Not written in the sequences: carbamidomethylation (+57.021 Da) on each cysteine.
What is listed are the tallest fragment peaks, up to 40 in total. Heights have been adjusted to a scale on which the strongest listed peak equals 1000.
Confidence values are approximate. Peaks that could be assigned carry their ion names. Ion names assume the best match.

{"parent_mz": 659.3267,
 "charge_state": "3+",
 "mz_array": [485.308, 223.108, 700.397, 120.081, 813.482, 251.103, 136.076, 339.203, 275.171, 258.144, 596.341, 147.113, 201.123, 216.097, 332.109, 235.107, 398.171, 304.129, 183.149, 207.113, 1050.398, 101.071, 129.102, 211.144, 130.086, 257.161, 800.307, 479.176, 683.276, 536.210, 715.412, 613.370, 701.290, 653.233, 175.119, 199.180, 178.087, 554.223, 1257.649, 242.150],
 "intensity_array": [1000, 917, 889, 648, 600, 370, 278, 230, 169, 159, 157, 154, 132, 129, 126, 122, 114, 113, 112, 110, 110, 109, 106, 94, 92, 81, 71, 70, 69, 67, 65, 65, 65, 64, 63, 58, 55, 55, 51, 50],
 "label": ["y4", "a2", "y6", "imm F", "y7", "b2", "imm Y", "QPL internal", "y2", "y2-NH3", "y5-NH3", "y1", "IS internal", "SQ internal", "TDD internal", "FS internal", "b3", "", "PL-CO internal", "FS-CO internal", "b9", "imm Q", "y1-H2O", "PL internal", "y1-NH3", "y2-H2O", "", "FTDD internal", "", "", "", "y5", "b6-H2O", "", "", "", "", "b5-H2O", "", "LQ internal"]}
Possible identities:
1. SYFSSFTDDIISQPLQK - 0.99
Chemical formula: C90H134N20O30
Mass error: +0.4 ppm
Matched intensity: 92%
Bond coverage: 9 of 16
Protein's organism: Danio rerio
Stretches of unproven order: S1-Y2, S4-D9, P14-L15

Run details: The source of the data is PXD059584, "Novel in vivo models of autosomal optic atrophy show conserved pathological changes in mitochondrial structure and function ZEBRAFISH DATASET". The sample originates from Danio rerio. The sample: material: larval heads. The proteins were cleaved with trypsin. Spectra from Q Exactive. Fragment peaks have been charge-reduced to 1+ wherever their charge could be determined.